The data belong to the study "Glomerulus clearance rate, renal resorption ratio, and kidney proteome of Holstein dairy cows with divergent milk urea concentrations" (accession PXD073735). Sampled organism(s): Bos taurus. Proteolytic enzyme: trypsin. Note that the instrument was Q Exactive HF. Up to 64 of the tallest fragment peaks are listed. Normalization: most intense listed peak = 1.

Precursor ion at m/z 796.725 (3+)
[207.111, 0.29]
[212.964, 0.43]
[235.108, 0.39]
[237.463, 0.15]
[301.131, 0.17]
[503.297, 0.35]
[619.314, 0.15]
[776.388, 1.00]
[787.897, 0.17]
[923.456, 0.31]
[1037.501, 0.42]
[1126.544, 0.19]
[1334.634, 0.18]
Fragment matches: 503.297 is y(4)+ | 776.388 is y(7)+ +SAD | 923.456 is y(8)+ +F | 235.108 is b(2)+ +YA | 1037.501 is b(9)+ | 619.314 is b(11)++ +SL | 1334.634 is b(12)-NH3+ | 207.111 is a(2)+
Putative IDs:
#1 YAFGQEKNVSLNNFSADQVTR (probable)
Modified residues: none
Matched intensity: 73%
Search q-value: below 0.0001
Precursor neutral mass: 2387.153 Da